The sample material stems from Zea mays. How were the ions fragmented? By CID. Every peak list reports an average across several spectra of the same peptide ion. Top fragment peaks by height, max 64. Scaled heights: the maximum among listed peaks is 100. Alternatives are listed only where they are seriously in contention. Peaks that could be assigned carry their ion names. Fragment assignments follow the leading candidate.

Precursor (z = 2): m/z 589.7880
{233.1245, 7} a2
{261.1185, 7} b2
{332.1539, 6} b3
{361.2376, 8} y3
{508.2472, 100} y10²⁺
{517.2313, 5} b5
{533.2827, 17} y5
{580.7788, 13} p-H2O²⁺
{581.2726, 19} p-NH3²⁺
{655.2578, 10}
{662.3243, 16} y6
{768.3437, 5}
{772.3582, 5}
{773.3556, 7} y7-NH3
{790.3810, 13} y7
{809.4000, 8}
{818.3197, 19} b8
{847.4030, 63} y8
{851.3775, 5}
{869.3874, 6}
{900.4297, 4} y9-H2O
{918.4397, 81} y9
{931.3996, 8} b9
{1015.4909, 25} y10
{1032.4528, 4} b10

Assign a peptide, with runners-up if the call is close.
YPAGQEGDLTK
Assignment confidence: 99%

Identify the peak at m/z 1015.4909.
Identity of m/z 1015.4909: y10 - the last 10 residues (PAGQEGDLTK), charge 1+.

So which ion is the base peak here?
Identity of m/z 508.2472: y10²⁺ - the last 10 residues (PAGQEGDLTK), charge 2+.